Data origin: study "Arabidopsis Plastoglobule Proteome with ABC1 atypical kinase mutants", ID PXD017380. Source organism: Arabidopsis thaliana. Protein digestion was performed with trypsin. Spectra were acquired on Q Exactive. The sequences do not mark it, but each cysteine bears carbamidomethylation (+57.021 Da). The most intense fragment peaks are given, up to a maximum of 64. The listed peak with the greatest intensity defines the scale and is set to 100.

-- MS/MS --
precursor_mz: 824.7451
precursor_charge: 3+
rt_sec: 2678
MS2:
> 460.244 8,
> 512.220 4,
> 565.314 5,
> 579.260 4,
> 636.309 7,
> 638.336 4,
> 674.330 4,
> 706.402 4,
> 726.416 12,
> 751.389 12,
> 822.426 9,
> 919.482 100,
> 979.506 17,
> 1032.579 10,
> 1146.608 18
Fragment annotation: 919.482: y8; 1146.608: y10; 751.389: y6; 822.426: y7; 460.244: y8++; 565.314: y5; 579.260: b5; 674.330: b6-H2O
Hits:
1. LASCFLDSM(+15.99)ATLNLPAWGYGLR [fairly confident, 90%]
PTMs: oxidation on M9 | Formula: C111H170N28O32S2 | Theoretical neutral mass: 2471.1977 Da | Intensity explained: 73% | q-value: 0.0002 | Precursor neutral mass: 2471.213 Da